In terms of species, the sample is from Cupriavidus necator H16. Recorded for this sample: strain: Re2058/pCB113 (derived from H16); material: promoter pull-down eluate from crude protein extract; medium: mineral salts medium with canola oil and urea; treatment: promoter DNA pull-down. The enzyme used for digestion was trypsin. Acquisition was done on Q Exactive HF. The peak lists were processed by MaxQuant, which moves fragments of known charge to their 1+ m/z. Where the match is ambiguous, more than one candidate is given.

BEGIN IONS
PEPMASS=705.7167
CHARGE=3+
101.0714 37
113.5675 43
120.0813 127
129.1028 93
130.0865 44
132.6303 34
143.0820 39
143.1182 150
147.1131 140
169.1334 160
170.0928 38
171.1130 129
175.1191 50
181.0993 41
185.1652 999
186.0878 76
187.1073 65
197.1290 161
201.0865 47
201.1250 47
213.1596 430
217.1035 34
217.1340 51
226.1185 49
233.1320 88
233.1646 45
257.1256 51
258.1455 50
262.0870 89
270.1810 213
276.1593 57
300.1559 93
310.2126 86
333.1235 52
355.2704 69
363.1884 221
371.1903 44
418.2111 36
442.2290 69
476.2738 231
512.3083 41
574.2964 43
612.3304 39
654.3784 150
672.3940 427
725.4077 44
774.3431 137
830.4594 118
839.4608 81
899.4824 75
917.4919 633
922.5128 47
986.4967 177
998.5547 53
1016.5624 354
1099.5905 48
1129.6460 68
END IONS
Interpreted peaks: 147.1131 = y_1 +K | 276.1593 = y_2 +E | 363.1884 = y_3 +S | 476.2738 = y_4 +L | 672.3940 = y_6 +PV | 830.4594 = y_8 +GT | 917.4919 = y_9 +S | 1016.5624 = y_10 +V | 1129.6460 = y_11 +I | 213.1596 = b_2 +VI | 270.1810 = b_3 +G | 512.3083 = b_5 +LE | 654.3784 = b_7 +AA | 839.4608 = b_9 +AN | 986.4967 = b_10 +M[Oxidation] | 1099.5905 = b_11 +I | 129.1028 = y_1-H2O | 130.0865 = y_1-NH3 | 258.1455 = y_2-H2O | 899.4824 = y_9-H2O | 998.5547 = y_10-H2O | 185.1652 = a_2 | 143.0820 = internal AA | 143.1182 = internal IG-CO | 169.1334 = internal PV-CO | 171.1130 = internal IG | 186.0878 = internal AN | 187.1073 = internal VS | 197.1290 = internal PV | 201.0865 = internal EA | 201.1250 = internal LS | 257.1256 = internal AAN | 262.0870 = internal NM[Oxidation] | 300.1559 = internal GLE | 310.2126 = internal PVL | 333.1235 = internal ANM[Oxidation] | 371.1903 = internal GLEA
Proposed sequence: VIGLEAAANM[Oxidation]IVSGTPVLSEK (0.99)
PTMs: oxidation on M10
Calculated mass: 2114.1293 Da
Share of listed intensity explained: 84%
Cleavages seen: 14 of 20
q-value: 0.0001
Protein: 3-hydroxyacyl-CoA dehydrogenase (H16_A1526, Q0KBG3)
Position in protein: 143-163
Residues the ladder does not order: V1-I2, L4-E5, A8-N9, G14-T15, P16-V17